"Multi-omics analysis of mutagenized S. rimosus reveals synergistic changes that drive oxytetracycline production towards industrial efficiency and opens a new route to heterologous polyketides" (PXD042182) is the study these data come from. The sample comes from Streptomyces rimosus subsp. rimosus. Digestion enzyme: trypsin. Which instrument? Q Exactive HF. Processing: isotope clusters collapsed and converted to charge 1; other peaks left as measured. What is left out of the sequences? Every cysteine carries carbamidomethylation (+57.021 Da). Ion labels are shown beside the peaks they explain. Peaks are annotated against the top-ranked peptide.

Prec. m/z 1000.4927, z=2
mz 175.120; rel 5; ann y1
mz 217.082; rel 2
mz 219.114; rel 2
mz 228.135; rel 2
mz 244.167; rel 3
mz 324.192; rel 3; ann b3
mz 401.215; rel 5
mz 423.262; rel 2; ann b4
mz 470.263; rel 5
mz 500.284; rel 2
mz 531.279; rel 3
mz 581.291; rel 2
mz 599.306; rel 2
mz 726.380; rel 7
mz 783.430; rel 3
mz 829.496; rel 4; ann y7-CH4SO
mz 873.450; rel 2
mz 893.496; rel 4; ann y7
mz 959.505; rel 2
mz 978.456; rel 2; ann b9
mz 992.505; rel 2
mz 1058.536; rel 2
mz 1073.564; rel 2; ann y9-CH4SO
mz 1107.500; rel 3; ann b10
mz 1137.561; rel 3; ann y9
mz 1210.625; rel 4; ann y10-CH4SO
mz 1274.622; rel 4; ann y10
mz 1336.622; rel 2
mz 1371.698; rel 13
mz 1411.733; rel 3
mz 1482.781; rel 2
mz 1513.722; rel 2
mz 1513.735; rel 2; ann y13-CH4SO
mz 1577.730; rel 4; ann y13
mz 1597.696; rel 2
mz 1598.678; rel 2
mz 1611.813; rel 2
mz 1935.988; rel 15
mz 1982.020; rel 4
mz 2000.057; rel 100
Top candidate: (pyro)-QLVVSSEHDEPVVM(ox)YLR
Assignment confidence: 90%
Modified residues: cyclisation to pyroglutamate on the N-terminus and oxidation on M14
Elemental formula: C88H138N22O29S
Calculated mass: 1998.9721 Da
Intensity explained: 18%
Backbone bonds with an ion: 7 of 16
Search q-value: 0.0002
Protein: DNA-directed RNA polymerase subunit alpha (rpoA, A0ABY3Z5Y0)
Organism: Streptomyces rimosus
Stretches of unproven order: Q1-V3, S5-E7, P11-L16